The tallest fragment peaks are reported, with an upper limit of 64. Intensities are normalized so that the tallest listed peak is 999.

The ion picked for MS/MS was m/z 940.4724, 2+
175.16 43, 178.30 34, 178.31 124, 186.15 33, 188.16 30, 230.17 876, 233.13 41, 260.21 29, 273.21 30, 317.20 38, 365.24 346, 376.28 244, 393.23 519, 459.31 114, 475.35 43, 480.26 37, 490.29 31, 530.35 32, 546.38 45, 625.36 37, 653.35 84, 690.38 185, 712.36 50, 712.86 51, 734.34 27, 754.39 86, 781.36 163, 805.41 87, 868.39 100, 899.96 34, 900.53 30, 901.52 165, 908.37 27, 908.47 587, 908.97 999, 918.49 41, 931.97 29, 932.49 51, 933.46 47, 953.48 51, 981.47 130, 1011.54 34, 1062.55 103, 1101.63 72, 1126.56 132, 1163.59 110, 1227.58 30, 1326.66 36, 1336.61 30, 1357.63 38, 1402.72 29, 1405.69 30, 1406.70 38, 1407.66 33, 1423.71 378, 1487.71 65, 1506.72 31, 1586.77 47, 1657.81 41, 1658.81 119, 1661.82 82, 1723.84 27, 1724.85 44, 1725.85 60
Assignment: [+229.1629]-YPYTGSLDC[+57.0215]AM[+15.9949]K[+229.1629] (99%)
Calculated mass: 1878.9262 Da; Error: +2.2 ppm; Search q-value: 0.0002; Residues the ladder does not order: G5-L7, C9-A10
Ion assignments:
y1	376.28
y9	1227.58
y11	1487.71
b1	393.23
b2	490.29
b3	653.35
b4	754.39
b7	1011.54
b8	1126.56
b10	1357.63
y2-CH4SO	459.31
y3-CH4SO	530.35
y4-CH4SO	690.38
y5-CH4SO	805.41
y6-CH4SO	918.49
y8-CH4SO	1062.55
y9-CH4SO	1163.59
y10-CH4SO	1326.66
y11-CH4SO	1423.71
a1	365.24
a3	625.36
parent-CH4SO²⁺	908.47
parent-NH3²⁺	931.97
cleaved tag	230.17
parent-CH4SO²⁺+i	908.97

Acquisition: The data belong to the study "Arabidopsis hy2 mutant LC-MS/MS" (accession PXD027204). The sample was sourced from Arabidopsis thaliana. Sample details: strain: Col-4; material: seedlings; genotype: wild type; medium: half-strength Murashige and Skoog, 1% sucrose, agar; fraction: 5. The digesting enzyme was trypsin. Acquisition: HCD on Orbitrap Fusion Lumos.